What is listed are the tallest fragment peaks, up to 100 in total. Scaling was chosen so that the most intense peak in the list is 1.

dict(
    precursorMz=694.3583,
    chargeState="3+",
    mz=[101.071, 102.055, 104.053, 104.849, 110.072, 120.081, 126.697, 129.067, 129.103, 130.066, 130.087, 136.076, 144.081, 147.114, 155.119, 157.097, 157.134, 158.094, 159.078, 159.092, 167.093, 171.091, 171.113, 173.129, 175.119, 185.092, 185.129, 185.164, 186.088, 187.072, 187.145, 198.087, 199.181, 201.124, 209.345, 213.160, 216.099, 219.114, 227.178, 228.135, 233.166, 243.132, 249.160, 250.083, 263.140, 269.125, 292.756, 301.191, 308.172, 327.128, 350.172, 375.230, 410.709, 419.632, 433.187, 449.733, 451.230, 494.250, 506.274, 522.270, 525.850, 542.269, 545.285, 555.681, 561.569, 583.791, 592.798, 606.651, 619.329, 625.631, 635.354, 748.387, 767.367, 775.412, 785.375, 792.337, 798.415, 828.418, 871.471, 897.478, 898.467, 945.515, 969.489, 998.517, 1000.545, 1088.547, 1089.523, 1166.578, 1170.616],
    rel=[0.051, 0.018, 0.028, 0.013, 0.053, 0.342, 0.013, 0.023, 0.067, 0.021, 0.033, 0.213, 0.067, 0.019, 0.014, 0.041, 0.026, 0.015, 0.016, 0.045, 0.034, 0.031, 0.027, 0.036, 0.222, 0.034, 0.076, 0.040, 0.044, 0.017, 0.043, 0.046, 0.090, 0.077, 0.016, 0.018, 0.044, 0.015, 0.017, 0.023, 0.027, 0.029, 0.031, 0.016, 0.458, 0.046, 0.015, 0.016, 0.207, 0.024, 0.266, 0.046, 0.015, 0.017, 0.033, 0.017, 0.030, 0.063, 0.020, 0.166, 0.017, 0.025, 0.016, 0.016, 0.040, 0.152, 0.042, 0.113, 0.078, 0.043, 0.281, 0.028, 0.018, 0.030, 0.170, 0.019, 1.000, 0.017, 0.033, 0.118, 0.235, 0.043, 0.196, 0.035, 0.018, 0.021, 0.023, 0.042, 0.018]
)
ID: LH(+57.02)WFSGIANTVYIAFER [65%] / (+57.02)-LHWFSGIANTVYIAFER [25%]
Neutral mass: 2080.053 Da
Assignments (best match):
798.415  y6
263.140  int VY
120.081  immonium F
635.354  y5
898.467  b7
175.119  y1
136.076  immonium Y
308.172  b2
969.489  b8
785.375  b6
522.270  y4
583.791  b10-18^2
897.478  y7
201.124  int TV
185.129  int IA
494.250  b3
110.072  immonium H
198.087  int NT-18
159.092  immonium W
186.088  int AN
216.099  int NT
1166.578  b10-18
592.798  b10^2
173.129  int TV-28
998.517  y8
451.230  y3
171.113  int GI
157.134  int IA-28
542.269  b9^2
767.367  b6-18
102.055  immonium E
449.733  b7^2
219.114  int AF
158.094  y1-17

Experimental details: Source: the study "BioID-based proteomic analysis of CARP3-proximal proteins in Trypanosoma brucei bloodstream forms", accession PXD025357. This sample is of Trypanosoma brucei origin. Sample conditions: material: cells; time: bloodstream form. Digestion enzyme: trypsin. Measurements were performed with Q Exactive as the instrument. The software merged each recognised isotope cluster into one peak at charge 1.